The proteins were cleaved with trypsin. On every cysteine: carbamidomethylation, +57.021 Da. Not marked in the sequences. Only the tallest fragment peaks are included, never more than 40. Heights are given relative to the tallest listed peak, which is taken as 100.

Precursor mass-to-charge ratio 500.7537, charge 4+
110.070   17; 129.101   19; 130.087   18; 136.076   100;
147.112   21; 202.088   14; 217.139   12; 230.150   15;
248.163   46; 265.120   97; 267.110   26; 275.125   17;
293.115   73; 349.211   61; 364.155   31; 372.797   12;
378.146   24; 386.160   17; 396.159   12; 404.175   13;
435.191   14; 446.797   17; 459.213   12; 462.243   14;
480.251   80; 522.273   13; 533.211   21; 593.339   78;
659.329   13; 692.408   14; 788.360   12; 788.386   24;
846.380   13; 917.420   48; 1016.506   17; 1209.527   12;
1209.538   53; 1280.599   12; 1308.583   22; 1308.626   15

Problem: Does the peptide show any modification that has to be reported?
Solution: No modification to report.

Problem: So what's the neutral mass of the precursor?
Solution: 1998.986 Da, from (m/z − 1.00728) × 4.

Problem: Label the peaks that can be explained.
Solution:
  147.112 y1 +K
  248.163 y2 +T
  349.211 y3 +T
  480.251 y4 +M
  593.339 y5 +L
  692.408 y6 +V
  293.115 b2 +YE
  364.155 b3 +A
  435.191 b4 +A
  1209.527 b10
  1308.583 b11 +V
  130.087 y1-NH3
  230.150 y2-H2O
  462.243 y4-H2O
  265.120 a2
  1280.599 a11
  267.110 int. EH
  275.125 int. HH
  533.211 int. EHHE
  110.070 immonium H
  136.076 immonium Y

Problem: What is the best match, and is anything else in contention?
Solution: YEAAIEHHEEVVLMTTK (very high)

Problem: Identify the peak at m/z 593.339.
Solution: The peak at m/z 593.339 belongs to y5, i.e. the last 5 residues (LMTTK), charge 1+.

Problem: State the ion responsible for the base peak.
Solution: Identity of m/z 136.076: immonium Y - the immonium ion of tyrosine.

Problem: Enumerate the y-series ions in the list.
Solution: y1, y2, y3, y4, y5 and y6.

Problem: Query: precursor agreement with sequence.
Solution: Error in ppm: +6.8 (calculated m/z 500.7503).